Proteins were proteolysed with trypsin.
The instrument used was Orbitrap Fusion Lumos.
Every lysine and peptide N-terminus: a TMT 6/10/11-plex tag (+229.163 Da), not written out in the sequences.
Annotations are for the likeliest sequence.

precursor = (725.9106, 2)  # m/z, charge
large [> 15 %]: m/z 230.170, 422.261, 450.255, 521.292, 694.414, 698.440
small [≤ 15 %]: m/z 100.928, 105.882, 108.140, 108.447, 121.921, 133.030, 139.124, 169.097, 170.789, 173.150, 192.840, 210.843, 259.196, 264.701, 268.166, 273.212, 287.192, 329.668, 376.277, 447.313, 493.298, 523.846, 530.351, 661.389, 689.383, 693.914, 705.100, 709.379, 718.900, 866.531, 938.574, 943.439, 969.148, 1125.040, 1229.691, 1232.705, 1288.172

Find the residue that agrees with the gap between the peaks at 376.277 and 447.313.
The observed gap, 71.036, agrees with the residue mass of alanine (A), 71.037.

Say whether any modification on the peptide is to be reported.
Reportable modification: yes; oxidation on M8.

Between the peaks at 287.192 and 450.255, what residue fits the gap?
The gap comes to 163.063. The residue that fits is tyrosine (Y), residue mass 163.063.

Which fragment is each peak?
y1	376.28
y2	447.31
b1	287.19
b2	450.26
b3	521.29
b5	689.38
y3-CH4SO	530.35
y5-CH4SO	698.44
y7-CH4SO	866.53
a1	259.20
a2	422.26
a3	493.30
a5	661.39
p-CH4SO^2	693.91
cleaved tag	230.17

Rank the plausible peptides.
GYAPAPAM[+15.9949]AK, secure

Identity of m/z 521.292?
The identity of the m/z 521.292 peak is b3: the first 3 residues (GYA), charge 1+.

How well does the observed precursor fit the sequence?
Computed m/z 725.9101, giving +0.7 ppm error.